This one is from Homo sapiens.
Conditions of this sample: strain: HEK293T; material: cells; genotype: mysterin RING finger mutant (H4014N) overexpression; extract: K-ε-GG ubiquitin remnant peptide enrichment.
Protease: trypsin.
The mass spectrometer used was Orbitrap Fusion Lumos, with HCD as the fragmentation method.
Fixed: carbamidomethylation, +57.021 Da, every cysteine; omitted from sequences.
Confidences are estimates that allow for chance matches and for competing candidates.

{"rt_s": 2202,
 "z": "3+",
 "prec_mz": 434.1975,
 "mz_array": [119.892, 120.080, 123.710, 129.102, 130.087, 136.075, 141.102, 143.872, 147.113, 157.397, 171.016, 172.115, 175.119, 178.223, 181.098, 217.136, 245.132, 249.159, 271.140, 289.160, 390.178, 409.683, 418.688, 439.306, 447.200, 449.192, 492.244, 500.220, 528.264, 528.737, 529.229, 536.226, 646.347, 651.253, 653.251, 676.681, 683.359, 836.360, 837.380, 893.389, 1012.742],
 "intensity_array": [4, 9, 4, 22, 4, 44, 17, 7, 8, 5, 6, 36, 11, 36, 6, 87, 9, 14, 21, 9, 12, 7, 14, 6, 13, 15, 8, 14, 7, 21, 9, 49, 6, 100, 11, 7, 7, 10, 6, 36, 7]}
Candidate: MLYK(+114.04)DSCNR (very high)
PTMs: a diglycine remnant of ubiquitin on K4
Elemental formula: C52H85N17O18S2
Theoretical neutral mass: 1299.5700 Da
Mass error: +0.5 ppm
Intensity explained: 54%
Protein's organism: Homo sapiens
Stretches of unproven order: M1-L2
Assigned peaks:
Y immonium 136.075
y1 175.119
a2 217.136
b2 245.132
y2 289.160
y6^2+ 447.200
y3 449.192
y7^2+ 528.737
y4 536.226
y5 651.253
y6 893.389